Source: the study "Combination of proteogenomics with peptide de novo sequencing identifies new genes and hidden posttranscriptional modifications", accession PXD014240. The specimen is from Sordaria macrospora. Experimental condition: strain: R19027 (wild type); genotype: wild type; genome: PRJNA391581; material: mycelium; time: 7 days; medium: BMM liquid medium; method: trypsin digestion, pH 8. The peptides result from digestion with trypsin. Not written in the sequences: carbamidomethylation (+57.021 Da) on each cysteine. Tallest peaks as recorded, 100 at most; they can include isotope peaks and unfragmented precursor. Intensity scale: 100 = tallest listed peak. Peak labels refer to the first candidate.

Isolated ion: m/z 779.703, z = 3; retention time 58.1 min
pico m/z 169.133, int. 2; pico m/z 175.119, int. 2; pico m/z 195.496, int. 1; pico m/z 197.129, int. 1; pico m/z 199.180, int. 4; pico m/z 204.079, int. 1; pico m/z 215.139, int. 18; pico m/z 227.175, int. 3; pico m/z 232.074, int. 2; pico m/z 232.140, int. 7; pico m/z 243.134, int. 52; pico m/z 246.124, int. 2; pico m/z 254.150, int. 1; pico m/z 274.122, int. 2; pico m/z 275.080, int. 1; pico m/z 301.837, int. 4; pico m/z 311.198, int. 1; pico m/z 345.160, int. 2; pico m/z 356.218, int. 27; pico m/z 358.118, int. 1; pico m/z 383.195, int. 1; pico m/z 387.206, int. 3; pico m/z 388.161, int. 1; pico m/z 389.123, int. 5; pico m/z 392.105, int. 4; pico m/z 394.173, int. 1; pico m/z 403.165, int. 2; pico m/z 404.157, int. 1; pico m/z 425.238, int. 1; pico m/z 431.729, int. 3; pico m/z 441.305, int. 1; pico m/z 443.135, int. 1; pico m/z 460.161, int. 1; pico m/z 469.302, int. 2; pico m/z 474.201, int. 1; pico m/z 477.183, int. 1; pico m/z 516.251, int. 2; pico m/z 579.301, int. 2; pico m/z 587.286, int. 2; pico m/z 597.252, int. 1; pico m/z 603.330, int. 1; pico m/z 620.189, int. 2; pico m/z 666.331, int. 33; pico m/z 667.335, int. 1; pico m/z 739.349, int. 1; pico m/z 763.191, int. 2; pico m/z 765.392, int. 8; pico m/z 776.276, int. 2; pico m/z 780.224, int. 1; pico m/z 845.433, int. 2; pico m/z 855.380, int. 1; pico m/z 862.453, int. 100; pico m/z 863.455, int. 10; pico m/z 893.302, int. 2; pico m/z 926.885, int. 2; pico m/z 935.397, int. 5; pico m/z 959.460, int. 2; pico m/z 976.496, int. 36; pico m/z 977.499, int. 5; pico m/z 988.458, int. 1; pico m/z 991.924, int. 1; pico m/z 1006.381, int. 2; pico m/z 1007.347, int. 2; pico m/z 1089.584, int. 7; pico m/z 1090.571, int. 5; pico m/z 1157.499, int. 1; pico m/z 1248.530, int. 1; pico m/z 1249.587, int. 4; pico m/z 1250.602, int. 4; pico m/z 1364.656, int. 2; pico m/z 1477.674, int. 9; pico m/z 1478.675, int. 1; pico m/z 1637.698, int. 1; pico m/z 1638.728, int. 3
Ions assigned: int. PV-CO (169.133), y1 (175.119), int. PV (197.129), int. LL-CO (199.180), int. CA-CO (204.079), a2 (215.139), int. LL (227.175), int. CA (232.074), y2 (232.140), b2 (243.134), int. LC (274.122), int. NC (275.080), int. LCA (345.160), b3 (356.218), int. LLC (387.206), int. CGGN (389.123), int. CAC (392.105), y8++ (431.729), a4 (441.305), b4 (469.302), int. ELLC (516.251), y5 (579.301), y6 (666.331), y6 iso1 (667.335), y14++ (739.349), y7 (765.392), y8-NH3 (845.433), y8 (862.453), y8 iso1 (863.455), y9-NH3 (959.460), y9 (976.496), y9 iso1 (977.499), y10 (1089.584), b11 (1248.530), y14 (1477.674), y14 iso1 (1478.675)
Sequence: IELLCACGGNCLNPVSD(-h2o)HIGR
Estimated confidence: very likely
Alternative assignments: none in contention
Modifications: dehydration on D17
Formula: C96H157N31O31S3
Intensity explained: 84%
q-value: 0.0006
Protein: Uncharacterized protein (SMACR_07978, A0A8S8ZTL5)
Protein's organism: Sordaria macrospora
Measured neutral mass: 2336.087 Da